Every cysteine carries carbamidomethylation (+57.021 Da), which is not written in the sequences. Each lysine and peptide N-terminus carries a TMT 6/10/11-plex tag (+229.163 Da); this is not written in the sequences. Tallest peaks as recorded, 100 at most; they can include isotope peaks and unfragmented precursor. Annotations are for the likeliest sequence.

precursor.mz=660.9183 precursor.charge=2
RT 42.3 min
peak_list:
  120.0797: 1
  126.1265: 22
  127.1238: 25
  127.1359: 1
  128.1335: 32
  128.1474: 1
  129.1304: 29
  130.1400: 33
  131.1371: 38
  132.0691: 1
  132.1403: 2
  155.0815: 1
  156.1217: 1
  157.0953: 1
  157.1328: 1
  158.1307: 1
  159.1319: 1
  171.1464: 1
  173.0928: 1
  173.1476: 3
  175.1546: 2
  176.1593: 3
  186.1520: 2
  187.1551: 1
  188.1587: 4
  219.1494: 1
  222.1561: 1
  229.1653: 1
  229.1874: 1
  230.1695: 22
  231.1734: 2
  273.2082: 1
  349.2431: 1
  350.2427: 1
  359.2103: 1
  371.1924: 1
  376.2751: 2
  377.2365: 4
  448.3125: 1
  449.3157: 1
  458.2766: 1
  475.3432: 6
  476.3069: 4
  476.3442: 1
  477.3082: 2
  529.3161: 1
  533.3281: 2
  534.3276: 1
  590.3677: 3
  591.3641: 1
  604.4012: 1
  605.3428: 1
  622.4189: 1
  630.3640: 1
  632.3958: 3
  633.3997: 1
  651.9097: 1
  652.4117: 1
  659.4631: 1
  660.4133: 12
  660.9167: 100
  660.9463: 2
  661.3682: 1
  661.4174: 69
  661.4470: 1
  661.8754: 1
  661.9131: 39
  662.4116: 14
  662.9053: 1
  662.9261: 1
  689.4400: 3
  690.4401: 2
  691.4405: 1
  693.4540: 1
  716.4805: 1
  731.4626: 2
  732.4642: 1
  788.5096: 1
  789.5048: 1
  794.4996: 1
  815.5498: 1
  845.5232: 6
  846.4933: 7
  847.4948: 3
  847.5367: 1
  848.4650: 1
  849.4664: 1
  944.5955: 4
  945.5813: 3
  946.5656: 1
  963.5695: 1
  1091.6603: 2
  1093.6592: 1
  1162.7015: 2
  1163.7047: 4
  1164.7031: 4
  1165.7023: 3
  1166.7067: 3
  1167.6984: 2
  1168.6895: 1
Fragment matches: 120.0797 [F immonium], 126.1265 [reporter], 127.1238 [reporter], 127.1359 [reporter], 128.1335 [reporter], 129.1304 [reporter], 130.1400 [reporter], 131.1371 [reporter], 132.1403 [reporter+i], 230.1695 [tag ion], 231.1734 [tag ion+i], 349.2431 [a1], 350.2427 [a1+i], 371.1924 [internal GVVD], 376.2751 [y1], 377.2365 [b1], 448.3125 [a2], 449.3157 [a2+i], 475.3432 [y2], 476.3069 [b2], 476.3442 [y2+i], 477.3082 [b2+i], 533.3281 [b3], 534.3276 [b3+i], 590.3677 [y3], 604.4012 [a4], 632.3958 [b4], 633.3997 [b4+i], 651.9097 [precursor-H2O^2], 652.4117 [precursor-H2O^2+i], 660.9167 [precursor^2], 661.4174 [precursor^2+i], 661.9131 [precursor^2+2i], 662.4116 [precursor^2+3i], 689.4400 [y4], 690.4401 [y4+i], 691.4405 [y4+2i], 731.4626 [b5], 732.4642 [b5+i], 788.5096 [y5], 845.5232 [y6], 846.4933 [b6], 847.4948 [b6+i], 944.5955 [y7]
Top candidate: FVGVVDVK
Conf.: 0.99
Mods: only the fixed ones; Matched intensity: 87%; From protein: Homoserine dehydrogenase (HaLaN_19889, A0A699ZK81); Position in protein: 130-137; Neutral mass: 1319.822 Da

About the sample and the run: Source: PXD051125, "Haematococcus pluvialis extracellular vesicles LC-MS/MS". Recorded for this sample: organism: Haematococcus pluvialis; material: extracellular vesicles from culture medium; treatment: high light (350 µmol/m2/s) and sodium acetate (45 mM) stress; extract: exosome protein extraction kit, tryptic peptides; method: TMT labelling, HPLC fractionation, LC-MS/MS. The peptides result from digestion with trypsin.